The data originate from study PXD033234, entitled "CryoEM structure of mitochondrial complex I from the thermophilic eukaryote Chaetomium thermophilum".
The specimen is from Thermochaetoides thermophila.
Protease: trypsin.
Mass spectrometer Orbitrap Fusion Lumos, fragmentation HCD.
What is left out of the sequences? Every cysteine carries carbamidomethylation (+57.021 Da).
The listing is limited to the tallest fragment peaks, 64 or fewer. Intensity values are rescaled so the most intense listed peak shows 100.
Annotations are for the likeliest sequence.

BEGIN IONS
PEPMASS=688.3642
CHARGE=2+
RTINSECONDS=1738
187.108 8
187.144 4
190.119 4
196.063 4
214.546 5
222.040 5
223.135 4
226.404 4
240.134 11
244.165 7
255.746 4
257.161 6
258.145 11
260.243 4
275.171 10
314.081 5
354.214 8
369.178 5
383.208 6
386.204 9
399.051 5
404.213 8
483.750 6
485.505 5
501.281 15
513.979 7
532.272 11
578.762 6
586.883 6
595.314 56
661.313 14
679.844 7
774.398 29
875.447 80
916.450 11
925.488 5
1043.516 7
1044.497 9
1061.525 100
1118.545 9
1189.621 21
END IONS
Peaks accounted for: 275.171 y2 +QK, 404.213 y3 +E, 532.272 y4 +Q, 661.313 y5 +E, 774.398 y6 +L, 875.447 y7 +T, 1061.525 y8 +W, 1189.621 y9 +K, 595.314 y9 2+, 187.108 b2 +SV, 501.281 b4 +KW, 257.161 y2-H2O, 258.145 y2-NH3, 386.204 y3-H2O, 1043.516 y8-H2O, 1044.497 y8-NH3, 679.844 p-NH3 2+
Plausible peptides:
1) SVKWTLEQEQK, high
Monoisotopic mass: 1374.7143 Da; Error: -0.4 ppm; Backbone bonds with an ion: 8 of 10; Protein: Sterol-4-alpha-carboxylate 3-dehydrogenase ERG26, decarboxylating (CTHT_0009530, G0S0C5); Location: 358-368; Precursor neutral mass: 1374.714 Da; Order not fixed by the main ion series: S1-V2, Q10-K11